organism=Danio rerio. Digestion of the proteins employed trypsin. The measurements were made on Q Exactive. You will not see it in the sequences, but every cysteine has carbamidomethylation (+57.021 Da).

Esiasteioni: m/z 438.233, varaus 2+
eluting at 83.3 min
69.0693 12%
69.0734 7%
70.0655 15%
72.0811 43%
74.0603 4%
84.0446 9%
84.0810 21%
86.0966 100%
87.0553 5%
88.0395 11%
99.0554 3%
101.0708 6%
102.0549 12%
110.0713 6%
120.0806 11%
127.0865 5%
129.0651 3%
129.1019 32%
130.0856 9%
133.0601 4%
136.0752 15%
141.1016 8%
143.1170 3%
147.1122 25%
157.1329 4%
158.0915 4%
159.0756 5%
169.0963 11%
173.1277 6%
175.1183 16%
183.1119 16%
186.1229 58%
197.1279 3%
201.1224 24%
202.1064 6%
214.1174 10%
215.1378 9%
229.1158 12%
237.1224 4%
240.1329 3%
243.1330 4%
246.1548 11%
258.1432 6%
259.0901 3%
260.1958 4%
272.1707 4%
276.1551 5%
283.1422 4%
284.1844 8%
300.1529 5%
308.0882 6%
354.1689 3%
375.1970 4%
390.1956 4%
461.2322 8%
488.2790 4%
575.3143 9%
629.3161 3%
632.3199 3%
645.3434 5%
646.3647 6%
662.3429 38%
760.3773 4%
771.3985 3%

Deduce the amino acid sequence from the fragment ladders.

Precursor (2+) at m/z 438.233: neutral mass 874.451 Da.

y-ion ladder, read starting at the C-terminus, from H2O plus a proton (19.018):
y1 175.1183: +156.1005 = R
y2 246.1548: +71.0365 = A
y3 375.1970: +129.0422 = E
y4 488.2790: +113.0820 = L/I
y5 575.3143: +87.0353 = S
y6 662.3429: +87.0286 = S
From the end of the y ladder to the whole peptide (MH+): 213.12 = tentatively G + R, or N + V, order unknown

Reading, N- to C-terminus: [213.12]SSLEAR (unresolved stretches are given as masses). L is written for L/I.

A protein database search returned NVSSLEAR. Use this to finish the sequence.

- NV: calculated 213.111, observed 213.12
Its calculated mass is 874.451 Da, and the precursor gives 874.451.

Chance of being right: 0.99
Ion assignments: 72.0811 is imm(V), 84.0446 is imm(E-18), 86.0966 is imm(L/I), 87.0553 is a1, 102.0549 is imm(E), 158.0915 is y1-17, 173.1277 is internal-SL-28, 175.1183 is y1, 183.1119 is internal-SL-18, 186.1229 is a2, 201.1224 is internal-SL, 214.1174 is b2, 215.1378 is internal-LE-28, 243.1330 is internal-LE, 246.1548 is y2, 283.1422 is b3-18, 375.1970 is y3, 488.2790 is y4, 575.3143 is y5, 662.3429 is y6
Looks chimeric with: IDAIANEK (2+, m/z 437.24): 147.1122 is y1, 229.1158 is b2, 276.1551 is y2, 300.1529 is b3, 390.1956 is y3, 461.2322 is y4, 760.3773 is y7